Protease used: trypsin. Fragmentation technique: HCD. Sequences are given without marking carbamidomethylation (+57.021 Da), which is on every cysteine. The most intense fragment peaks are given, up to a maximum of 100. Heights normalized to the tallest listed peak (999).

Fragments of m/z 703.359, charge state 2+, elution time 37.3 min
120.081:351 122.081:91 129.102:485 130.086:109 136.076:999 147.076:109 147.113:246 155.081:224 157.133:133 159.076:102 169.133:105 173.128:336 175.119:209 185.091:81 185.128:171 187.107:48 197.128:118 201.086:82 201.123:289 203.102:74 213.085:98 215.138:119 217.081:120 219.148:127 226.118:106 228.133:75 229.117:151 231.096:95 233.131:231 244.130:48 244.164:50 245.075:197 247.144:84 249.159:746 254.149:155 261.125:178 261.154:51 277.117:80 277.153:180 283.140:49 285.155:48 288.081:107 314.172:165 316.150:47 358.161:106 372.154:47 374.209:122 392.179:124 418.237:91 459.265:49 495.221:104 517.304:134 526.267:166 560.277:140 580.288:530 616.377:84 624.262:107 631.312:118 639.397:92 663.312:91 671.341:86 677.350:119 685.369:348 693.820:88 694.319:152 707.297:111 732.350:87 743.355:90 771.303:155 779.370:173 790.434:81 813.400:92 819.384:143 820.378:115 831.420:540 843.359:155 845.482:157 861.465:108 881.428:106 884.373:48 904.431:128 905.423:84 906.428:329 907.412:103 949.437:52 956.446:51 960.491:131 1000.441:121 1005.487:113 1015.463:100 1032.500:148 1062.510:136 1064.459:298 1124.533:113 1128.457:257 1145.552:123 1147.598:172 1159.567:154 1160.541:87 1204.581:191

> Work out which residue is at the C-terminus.
K = lysine.

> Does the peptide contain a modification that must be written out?
No, none to report.

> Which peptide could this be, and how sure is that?
VFPGVSSTAGQNNK, 0.99

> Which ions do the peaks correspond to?
120.081 F immonium; 129.102 y1-H2O; 130.086 y1-NH3; 147.113 y1; 219.148 a2; 244.130 y2-NH3; 247.144 b2; 261.154 y2; 560.277 y5; 580.288 y12 2+; 631.312 y6; 732.350 y7; 819.384 y8; 906.428 y9; 1005.487 y10; 1062.510 y11; 1145.552 b12; 1159.567 y12